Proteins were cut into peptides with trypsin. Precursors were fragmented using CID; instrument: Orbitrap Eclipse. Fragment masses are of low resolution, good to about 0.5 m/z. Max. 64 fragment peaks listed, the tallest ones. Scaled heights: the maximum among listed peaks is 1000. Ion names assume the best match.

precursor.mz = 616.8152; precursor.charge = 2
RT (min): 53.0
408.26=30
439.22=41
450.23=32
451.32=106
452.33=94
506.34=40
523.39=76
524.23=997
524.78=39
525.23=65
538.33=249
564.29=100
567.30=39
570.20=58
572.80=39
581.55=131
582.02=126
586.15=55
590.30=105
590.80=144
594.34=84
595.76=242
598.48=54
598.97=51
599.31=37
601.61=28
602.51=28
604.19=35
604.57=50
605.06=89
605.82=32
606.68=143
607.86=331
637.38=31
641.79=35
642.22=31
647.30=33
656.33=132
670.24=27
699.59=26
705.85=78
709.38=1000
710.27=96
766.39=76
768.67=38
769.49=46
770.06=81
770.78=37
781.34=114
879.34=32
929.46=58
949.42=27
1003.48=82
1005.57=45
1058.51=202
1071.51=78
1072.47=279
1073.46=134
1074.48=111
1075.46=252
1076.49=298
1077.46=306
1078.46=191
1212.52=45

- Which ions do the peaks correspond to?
  524.23 = y4; 710.27 = y6 +AD; 781.34 = y7 +A; 523.39 = b2 +[+304.2071]-FA; 594.34 = b3 +A; 709.38 = b4 +D; 766.39 = b5 +G; 929.46 = b6 +Y; 1058.51 = b7 +E; 450.23 = y3-17; 607.86 = p-18^2+

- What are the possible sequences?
  [+304.2071]-FAADGYER
Assignment confidence: 0.99